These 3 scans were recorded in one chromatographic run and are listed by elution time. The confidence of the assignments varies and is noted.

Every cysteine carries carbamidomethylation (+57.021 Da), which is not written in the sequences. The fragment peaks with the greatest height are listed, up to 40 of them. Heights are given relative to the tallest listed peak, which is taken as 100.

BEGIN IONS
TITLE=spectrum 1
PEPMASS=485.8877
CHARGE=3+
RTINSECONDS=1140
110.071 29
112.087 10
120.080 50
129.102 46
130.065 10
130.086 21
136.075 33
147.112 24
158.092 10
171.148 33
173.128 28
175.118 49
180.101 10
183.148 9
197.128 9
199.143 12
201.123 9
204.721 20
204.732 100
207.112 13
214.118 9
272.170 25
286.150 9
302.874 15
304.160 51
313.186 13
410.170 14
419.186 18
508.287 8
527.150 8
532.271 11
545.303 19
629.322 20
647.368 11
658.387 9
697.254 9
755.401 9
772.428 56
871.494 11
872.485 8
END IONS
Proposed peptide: unassigned

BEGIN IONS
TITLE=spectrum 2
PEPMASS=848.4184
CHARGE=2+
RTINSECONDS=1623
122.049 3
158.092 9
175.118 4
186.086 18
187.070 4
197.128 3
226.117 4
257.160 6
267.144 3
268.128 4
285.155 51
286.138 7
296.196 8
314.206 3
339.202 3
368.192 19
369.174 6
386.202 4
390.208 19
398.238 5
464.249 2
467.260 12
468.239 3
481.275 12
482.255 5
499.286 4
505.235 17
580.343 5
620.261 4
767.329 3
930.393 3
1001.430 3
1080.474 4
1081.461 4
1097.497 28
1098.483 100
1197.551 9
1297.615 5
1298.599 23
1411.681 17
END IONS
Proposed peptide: none found

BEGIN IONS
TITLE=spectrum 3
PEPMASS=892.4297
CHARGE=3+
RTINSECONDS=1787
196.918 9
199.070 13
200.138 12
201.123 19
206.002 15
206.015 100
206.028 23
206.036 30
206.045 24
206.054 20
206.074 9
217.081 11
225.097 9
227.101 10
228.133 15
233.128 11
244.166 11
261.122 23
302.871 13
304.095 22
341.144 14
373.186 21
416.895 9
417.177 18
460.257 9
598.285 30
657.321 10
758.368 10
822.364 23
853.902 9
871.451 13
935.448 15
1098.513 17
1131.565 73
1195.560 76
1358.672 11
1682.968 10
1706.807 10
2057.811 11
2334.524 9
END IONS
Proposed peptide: no peptide assigned

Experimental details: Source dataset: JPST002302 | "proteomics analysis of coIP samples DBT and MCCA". The sample derives from Mus musculus. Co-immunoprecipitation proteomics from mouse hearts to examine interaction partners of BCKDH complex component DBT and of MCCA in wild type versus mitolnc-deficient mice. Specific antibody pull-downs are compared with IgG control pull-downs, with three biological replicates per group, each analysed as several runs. Digested with trypsin. The instrument was Q Exactive, and the fragmentation method was HCD.